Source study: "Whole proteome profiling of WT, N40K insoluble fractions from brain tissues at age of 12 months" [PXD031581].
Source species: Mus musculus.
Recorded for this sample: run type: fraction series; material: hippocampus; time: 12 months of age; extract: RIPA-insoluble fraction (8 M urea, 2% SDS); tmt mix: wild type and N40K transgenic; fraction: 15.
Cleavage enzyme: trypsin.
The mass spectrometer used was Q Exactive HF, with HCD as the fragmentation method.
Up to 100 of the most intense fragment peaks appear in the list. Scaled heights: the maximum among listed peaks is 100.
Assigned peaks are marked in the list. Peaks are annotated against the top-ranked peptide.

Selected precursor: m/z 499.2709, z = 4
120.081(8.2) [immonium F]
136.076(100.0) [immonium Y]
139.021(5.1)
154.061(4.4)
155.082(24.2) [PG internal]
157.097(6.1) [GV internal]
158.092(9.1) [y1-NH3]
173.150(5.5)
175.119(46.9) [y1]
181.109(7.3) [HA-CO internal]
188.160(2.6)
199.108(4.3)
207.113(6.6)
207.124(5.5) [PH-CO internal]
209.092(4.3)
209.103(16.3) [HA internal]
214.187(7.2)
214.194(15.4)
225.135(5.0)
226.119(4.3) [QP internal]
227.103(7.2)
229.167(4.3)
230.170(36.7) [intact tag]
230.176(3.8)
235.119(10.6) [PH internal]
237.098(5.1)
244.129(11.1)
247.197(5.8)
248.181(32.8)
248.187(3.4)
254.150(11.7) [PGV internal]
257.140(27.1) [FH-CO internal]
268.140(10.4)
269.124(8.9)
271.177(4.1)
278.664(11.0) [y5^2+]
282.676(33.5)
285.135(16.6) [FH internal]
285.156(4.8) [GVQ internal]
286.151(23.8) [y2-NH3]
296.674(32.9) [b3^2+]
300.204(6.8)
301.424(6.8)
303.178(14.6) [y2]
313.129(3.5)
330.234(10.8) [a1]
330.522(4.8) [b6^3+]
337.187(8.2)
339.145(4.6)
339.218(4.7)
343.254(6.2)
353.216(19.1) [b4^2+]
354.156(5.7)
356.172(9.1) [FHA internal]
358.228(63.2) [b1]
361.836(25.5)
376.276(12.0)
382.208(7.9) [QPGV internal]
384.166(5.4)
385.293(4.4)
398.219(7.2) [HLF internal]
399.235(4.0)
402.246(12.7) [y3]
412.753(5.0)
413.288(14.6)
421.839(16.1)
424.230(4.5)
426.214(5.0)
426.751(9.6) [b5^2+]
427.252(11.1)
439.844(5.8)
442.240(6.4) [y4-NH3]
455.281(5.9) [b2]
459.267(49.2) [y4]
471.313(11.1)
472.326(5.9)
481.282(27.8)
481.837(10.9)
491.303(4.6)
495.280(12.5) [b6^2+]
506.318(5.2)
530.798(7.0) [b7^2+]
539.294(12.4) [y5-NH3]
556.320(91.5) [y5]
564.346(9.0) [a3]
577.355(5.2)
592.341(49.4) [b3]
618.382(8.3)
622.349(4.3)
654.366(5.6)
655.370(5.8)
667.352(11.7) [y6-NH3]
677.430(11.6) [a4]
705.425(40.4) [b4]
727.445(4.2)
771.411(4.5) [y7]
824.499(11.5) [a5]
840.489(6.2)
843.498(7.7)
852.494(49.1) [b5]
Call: (+229.16)-QPHLFHAYSQPGVQR (confident)
Explained intensity: 67%
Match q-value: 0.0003
Protein: BAG family molecular chaperone regulator 3 (Bag3, Q9JLV1)
Protein positions: 109-123
Taxon: Mus musculus
Precursor neutral mass: 1993.054 Da
Residues whose order the peaks leave open: S9-Q10